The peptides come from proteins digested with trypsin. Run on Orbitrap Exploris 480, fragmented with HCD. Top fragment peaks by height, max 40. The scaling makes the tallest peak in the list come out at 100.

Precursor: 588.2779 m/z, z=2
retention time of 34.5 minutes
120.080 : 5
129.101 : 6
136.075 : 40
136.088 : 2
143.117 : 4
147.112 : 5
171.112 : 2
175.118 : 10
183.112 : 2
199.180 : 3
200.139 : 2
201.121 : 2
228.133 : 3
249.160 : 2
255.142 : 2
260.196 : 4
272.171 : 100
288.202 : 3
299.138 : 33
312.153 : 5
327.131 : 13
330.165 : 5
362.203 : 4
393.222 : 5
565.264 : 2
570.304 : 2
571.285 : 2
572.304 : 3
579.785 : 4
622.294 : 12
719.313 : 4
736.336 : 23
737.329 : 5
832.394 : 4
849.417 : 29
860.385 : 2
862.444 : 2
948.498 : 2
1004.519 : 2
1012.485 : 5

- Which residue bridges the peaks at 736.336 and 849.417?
  Spacing 113.081 -> leucine or isoleucine (L/I), residue mass 113.084.

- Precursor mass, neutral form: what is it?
  Take the m/z, subtract 1.00728, multiply what remains by 2, and you get 1174.541 Da.

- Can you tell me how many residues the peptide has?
  The peptide is 10 residues long.

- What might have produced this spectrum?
  YYLNGGDAFR (0.99)

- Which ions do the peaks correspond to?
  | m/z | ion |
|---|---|
| 136.075 | imm. Y |
| 299.138 | a2+ |
| 849.417 | y8+ |
| 736.336 | y7+ |
| 327.131 | b2+ |
| 622.294 | y6+ |
| 175.118 | y1+ |
| 393.222 | y3+ |
| 1012.485 | y9+ |
| 120.080 | imm. F |
| 719.313 | y7-NH3+ |
| 832.394 | y8-NH3+ |
| 228.133 | int. LN |
| 200.139 | int. LN-CO |
| 565.264 | y5+ |

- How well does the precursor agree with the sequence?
  Calculated m/z: 588.2776; error: +0.4 ppm.

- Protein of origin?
  N-terminal methionine N(alpha)-acetyltransferase NatC (natc-2, O16486), residues 231 to 240.